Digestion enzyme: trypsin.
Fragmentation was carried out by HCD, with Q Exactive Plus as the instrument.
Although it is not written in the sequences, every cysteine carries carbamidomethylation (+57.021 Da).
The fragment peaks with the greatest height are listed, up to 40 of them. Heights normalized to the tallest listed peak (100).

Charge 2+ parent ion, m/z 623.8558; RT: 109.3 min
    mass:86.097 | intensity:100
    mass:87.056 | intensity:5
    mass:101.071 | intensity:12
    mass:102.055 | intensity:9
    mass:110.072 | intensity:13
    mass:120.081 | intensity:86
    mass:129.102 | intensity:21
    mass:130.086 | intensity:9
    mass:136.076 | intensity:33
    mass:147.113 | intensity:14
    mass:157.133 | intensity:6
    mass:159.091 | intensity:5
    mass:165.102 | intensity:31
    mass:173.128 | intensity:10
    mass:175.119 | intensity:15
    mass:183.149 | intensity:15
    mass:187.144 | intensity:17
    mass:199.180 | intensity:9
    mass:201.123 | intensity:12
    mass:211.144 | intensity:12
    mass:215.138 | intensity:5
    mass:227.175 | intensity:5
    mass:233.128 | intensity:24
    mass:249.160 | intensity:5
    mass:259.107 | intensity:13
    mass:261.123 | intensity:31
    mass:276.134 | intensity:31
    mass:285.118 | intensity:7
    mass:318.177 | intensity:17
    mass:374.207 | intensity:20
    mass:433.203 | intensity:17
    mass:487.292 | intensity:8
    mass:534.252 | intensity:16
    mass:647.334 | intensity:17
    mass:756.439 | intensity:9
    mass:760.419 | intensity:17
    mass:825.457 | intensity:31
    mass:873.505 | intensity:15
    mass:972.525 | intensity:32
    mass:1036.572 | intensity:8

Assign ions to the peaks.
147.113: y1, 318.177: y4, 433.203: y5, 534.252: y6, 647.334: y7, 760.419: y8, 873.505: y9, 1036.572: y10, 211.144: b2, 374.207: b3, 487.292: b4, 129.102: y1-H2O, 130.086: y1-NH3, 183.149: a2, 187.144: internal LT-CO, 199.180: internal IL-CO, 215.138: internal LT, 227.175: internal IL, 233.128: internal PY-CO, 261.123: internal PY, 86.097: Imm-L/I, 136.076: Imm-Y

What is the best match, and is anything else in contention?
IPYILLTN(+0.98)GGGK - 99%

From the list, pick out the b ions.
b2, b3 and b4.